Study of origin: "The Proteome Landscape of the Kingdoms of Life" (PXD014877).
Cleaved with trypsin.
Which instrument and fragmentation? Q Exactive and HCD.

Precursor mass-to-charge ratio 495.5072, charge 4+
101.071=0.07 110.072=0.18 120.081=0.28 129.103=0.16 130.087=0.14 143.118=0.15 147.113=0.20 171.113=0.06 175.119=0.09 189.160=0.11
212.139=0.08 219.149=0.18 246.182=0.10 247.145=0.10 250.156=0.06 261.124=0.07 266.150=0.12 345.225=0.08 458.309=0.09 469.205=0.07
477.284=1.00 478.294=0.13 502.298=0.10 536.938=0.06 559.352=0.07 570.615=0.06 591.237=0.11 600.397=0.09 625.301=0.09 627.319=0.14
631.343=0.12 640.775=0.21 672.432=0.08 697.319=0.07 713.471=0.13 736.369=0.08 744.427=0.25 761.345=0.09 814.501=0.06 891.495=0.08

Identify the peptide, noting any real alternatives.
1) VGLTHMMEHEDVIQIVK, firm, 99%

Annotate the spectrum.
y1 at 147.113, y2 at 246.182, y7 at 814.501, y12++ at 736.369, y13+++ at 536.938, y14+++ at 570.615, y16+++ at 627.319, b11++ at 640.775, y1-NH3 at 130.087, a2 at 129.103, Imm-Q at 101.071, Imm-H at 110.072

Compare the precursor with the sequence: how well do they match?
The calculated m/z equals 495.5077; accordingly, the error equals -1.0 ppm.

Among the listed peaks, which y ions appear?
y1, y2, y7, y12, y13, y14 and y16.

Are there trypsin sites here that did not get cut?
Count: 0.